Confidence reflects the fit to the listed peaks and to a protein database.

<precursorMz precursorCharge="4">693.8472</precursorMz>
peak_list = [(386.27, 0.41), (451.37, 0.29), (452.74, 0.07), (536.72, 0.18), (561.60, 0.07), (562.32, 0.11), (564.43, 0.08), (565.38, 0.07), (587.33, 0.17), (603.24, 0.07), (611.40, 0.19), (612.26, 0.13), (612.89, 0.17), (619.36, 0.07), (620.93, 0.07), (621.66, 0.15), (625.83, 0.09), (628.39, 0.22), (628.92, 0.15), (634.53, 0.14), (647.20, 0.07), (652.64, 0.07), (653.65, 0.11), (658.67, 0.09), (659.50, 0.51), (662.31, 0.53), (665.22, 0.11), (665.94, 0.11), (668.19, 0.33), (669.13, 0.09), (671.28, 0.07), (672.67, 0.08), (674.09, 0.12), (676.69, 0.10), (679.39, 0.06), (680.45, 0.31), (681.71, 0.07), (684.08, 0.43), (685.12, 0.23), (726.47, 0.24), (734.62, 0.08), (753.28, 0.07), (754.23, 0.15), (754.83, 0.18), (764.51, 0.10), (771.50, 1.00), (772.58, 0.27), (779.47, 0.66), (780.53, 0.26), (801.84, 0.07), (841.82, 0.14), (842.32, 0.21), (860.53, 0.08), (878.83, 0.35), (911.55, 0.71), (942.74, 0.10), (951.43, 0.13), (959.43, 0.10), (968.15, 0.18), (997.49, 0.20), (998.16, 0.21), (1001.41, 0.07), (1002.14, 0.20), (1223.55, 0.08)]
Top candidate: [TMTpro]-FIDVPTLC[Carbamidomethyl]EMLNYTPSPSNNR
How sure: strong, 90%
Mods: a TMTpro tag on the N-terminus and carbamidomethylation on C8
Precursor error: +0.5 ppm
Share of listed intensity explained: 31%
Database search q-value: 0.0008
Protein match: Mannose-6-phosphate isomerase (Mpi, Q924M7)
Position in protein: 302-322
Measured neutral mass: 2771.360 Da
Residues the ladder does not order: F1-D3, P5-L7, C8-Y13, P15-S16, P17-R21
Explained peaks:
mz,ion
386.27,y7^2+ or y3-NH3
587.33,y5
652.64,a3
680.45,b3
771.50,y7
772.58,y7 M+1
779.47,b4
780.53,b4 M+1
842.32,y14^2+
860.53,b12-H2O^2+
951.43,b13^2+
997.49,y17^2+
1001.41,b14^2+

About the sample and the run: The sample was taken from Mus musculus. The sample: material: retina; mixed conditions: nine mouse strains at 4, 12 and 18 months, both sexes, plus pooled carrier channel. Enzymatic digestion was performed using trypsin. Instrument: Orbitrap Eclipse; fragmentation: CID. Fragment tolerance: 0.5 m/z.